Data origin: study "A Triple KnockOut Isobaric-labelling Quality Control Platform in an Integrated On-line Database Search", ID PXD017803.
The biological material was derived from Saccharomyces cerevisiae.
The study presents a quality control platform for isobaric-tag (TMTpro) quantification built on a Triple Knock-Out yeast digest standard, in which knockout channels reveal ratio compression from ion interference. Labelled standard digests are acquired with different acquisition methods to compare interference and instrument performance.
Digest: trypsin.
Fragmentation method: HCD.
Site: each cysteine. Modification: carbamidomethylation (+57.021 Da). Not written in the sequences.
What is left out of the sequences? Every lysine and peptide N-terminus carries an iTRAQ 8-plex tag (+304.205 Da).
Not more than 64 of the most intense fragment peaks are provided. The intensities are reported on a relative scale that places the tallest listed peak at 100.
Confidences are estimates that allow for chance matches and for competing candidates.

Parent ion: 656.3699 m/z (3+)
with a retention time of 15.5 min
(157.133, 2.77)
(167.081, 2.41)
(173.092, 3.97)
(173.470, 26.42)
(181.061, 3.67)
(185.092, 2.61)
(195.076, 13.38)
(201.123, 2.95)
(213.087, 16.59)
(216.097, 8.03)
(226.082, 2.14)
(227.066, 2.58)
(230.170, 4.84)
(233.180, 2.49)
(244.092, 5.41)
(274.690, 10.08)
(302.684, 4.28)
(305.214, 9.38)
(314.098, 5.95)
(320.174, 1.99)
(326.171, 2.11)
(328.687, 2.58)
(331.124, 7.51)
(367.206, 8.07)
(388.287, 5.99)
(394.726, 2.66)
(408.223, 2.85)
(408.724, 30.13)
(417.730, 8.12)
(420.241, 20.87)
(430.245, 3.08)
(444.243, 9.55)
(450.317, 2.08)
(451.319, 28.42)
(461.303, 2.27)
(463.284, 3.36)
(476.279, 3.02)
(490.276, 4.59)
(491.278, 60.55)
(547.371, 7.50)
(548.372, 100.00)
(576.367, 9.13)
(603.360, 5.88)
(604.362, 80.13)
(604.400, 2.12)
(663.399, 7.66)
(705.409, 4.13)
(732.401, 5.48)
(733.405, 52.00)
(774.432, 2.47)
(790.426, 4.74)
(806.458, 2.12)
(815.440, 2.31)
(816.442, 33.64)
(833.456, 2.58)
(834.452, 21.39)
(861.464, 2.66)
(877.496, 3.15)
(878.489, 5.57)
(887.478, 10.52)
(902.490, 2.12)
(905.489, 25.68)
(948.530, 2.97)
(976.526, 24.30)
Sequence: DAIETAAISQDPK
How sure: high
Precursor error: +2.3 ppm
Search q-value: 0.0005
Source protein: Clathrin heavy chain (CHC1, P22137)
Protein positions: 1542-1554
Matched peaks:
173.092 → int TA
185.092 → int DP-CO
201.123 → int IS
213.087 → int DP
216.097 → int SQ
244.092 → int QD
274.690 → y2^2+
305.214 → whole tag
331.124 → int SQD
420.241 → b1
451.319 → y1
463.284 → a2
491.278 → b2
548.372 → y2
576.367 → a3
604.362 → b3
663.399 → y3
705.409 → a4
733.405 → b4
774.432 → y12^2+
806.458 → a5
816.442 → b5-H2O
834.452 → b5
861.464 → y5-NH3
877.496 → a6
878.489 → y5
887.478 → b6-H2O
905.489 → b6
948.530 → a7
976.526 → b7